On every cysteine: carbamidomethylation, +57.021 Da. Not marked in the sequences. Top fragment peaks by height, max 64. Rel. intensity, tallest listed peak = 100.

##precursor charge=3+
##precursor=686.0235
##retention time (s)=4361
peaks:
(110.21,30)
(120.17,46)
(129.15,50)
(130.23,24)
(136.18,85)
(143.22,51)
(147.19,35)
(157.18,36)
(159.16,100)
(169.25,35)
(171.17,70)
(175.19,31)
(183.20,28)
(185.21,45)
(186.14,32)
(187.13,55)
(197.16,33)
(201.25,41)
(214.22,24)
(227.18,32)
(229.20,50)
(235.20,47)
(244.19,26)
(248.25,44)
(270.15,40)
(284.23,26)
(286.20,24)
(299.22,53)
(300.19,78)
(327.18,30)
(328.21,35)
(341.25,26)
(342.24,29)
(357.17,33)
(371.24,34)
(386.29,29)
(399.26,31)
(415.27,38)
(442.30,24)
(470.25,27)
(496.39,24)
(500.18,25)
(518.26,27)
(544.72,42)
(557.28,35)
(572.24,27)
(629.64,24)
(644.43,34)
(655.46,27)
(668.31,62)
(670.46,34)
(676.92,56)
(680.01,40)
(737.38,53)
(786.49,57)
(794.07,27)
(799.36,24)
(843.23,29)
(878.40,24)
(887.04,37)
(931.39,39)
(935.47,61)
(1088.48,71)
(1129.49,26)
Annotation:
ion	m/z
imm. H	110.21
imm. F	120.17
y1-H2O	129.15
a2	143.22
y1	147.19
b2	171.17
y2	248.25
b3	284.23
b4	399.26
a5	442.30
b5	470.25
y8^2	496.39
y18^3	629.64
y12^2	644.43
y13^2	680.01
y14^2	737.38
y15^2	794.07
y17^2	887.04
y9	1088.48
Possible peptides: {"VAIDAIN(+0.98)AAGAPHCFLSVTK": "probable"}
Modifications: deamidation on N7; Molecular formula: C91H146N24O28S; Calculated mass: 2055.0459 Da; Error: +1.3 ppm; Bonds covered: 11 of 19; Observed mass: 2055.049 Da

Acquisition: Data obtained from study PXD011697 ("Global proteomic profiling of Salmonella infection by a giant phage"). The sample is from Salmonella phage SPN3US. Sample details: material: cells; medium: M9CA medium with glucose. The protein sample was treated with trypsin for digestion. Acquisition instrument: Orbitrap Fusion Lumos. Fragments were measured at unit resolution, so match them within 0.5 m/z.